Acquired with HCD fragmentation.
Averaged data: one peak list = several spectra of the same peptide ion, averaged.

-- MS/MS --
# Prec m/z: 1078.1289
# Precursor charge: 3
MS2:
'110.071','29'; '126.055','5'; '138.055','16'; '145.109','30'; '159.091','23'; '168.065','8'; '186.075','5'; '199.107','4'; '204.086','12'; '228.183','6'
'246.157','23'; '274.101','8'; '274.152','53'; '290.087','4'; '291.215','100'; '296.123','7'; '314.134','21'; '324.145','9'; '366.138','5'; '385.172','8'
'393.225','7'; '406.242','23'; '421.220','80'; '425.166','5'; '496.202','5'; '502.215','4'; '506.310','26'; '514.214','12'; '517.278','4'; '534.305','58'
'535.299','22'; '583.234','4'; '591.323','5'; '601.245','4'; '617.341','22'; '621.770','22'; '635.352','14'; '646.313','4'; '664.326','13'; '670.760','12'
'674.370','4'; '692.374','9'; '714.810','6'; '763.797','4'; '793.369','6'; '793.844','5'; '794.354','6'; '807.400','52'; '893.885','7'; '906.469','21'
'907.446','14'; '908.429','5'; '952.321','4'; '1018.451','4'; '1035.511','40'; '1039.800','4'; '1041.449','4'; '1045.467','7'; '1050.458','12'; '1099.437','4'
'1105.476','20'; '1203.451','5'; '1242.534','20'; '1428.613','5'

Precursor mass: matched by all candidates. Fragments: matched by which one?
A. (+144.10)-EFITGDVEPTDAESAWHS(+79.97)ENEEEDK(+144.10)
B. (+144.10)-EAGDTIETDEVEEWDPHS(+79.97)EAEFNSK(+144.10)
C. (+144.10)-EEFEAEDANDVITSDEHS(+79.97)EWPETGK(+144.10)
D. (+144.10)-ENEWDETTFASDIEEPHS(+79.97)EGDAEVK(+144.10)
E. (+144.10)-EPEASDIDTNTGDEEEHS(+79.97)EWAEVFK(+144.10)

The answer is A. The number of matched b and y ions is 16 for A, 2 for B, 2 for C, 2 for D and 2 for E.

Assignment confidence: high
Fragment matches: 110.071 [immonium H], 145.109 [intact tag], 159.091 [immonium W], 199.107 [internal PT], 246.157 [a1], 274.101 [internal TGD], 274.152 [b1], 291.215 [y1], 296.123 [internal PTD-H2O], 314.134 [internal PTD], 324.145 [internal WH], 385.172 [internal PTDA], 393.225 [a2], 406.242 [y2], 421.220 [b2], 506.310 [a3], 514.214 [internal PTDAE], 517.278 [y3-H2O], 534.305 [b3], 601.245 [internal PTDAES], 617.341 [b4-H2O], 621.770 [y9-H3PO4^2], 635.352 [b4], 646.313 [y4-H2O], 664.326 [y4], 670.760 [y9^2], 692.374 [b5], 714.810 [y10-H3PO4^2], 763.797 [y10^2], 793.369 [y5], 793.844 [y12-H3PO4^2], 794.354 [y12-H3PO4^2 iso1], 807.400 [b6], 893.885 [y14-H3PO4^2], 906.469 [b7], 1018.451 [y7-H2O], 1035.511 [b8], 1045.467 [precursor-H3PO4^3], 1050.458 [y17-H3PO4^2], 1099.437 [y17^2], 1105.476 [y8-H3PO4], 1203.451 [y8], 1242.534 [y9-H3PO4], 1428.613 [y10-H3PO4]